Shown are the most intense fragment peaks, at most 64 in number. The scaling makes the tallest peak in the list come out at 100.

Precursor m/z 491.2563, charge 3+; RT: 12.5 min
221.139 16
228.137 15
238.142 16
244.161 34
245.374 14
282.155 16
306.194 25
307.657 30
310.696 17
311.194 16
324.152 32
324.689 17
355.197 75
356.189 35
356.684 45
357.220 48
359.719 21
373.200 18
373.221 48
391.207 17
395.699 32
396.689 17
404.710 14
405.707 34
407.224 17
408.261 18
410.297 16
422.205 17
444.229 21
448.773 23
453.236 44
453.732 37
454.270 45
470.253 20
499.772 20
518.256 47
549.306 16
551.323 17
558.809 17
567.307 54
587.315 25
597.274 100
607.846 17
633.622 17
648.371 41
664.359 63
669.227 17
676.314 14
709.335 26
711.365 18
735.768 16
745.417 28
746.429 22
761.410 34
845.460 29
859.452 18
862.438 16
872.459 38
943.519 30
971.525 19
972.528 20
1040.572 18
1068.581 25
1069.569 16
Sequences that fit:
1. C[+57.0215]PVTRPPPPPEPK (99%)
PTMs: carbamidomethylation on C1; Theoretical neutral mass: 1470.7653 Da; Mass error: -12.4 ppm; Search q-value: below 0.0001; Precursor neutral mass: 1470.747 Da
Explained peaks:
b5^2: 307.657
internal-PPE: 324.152
y3-H2O: 355.197
b6^2: 356.189
b7-H2O^2: 395.699
b7^2: 404.710
b8-H2O^2: 444.229
b8^2: 453.236
y4: 470.253
internal-PPPPE: 518.256
y5-H2O: 549.306
y5: 567.307
b5-NH3: 597.274
y11^2: 607.846
y6: 664.359
b6: 711.365
y7: 761.410

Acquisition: Recorded for this sample: organism: Macaca fascicularis; material: sperm. The protease here was trypsin. MS used: timsTOF Pro.